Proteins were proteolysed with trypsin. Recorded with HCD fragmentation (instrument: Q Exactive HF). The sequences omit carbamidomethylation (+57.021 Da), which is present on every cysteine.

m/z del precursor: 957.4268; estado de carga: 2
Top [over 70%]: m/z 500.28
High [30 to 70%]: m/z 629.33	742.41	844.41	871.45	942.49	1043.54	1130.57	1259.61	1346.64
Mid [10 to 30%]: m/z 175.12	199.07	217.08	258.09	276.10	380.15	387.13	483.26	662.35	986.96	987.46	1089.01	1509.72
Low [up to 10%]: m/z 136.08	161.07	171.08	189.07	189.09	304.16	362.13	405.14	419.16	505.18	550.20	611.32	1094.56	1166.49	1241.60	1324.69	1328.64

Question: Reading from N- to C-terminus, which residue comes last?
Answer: Arginine, i.e. R.

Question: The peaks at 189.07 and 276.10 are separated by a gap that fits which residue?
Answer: Peak-to-peak difference 87.03; matches serine (S), residue mass 87.03.

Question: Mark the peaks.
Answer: 175.12 is y1 +R, 304.16 is y2 +E, 500.28 is y4 +PV, 629.33 is y5 +E, 742.41 is y6 +I, 871.45 is y7 +E, 942.49 is y8 +A, 1043.54 is y9 +T, 1130.57 is y10 +S, 1259.61 is y11 +E, 1346.64 is y12 +S, 1509.72 is y13 +Y, 189.07 is b2 +GM, 276.10 is b3 +S, 405.14 is b4 +E, 483.26 is y4-NH3, 611.32 is y5-H2O, 1241.60 is y11-H2O, 1328.64 is y12-H2O, 258.09 is b3-H2O, 387.13 is b4-H2O, 550.20 is b5-H2O, 161.07 is a2, 171.08 is int. ST-H2O, 189.09 is int. ST, 199.07 is int. SE-H2O, 217.08 is int. SE, 362.13 is int. SEY-H2O, 380.15 is int. SEY, 136.08 is immonium Y

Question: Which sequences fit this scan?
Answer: GMSEYSESTAEIEPVER, probability 99%

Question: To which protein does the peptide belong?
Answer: Titin (A0A480SN35), residues 24199 to 24215 (other genes whose proteins hold it: 18).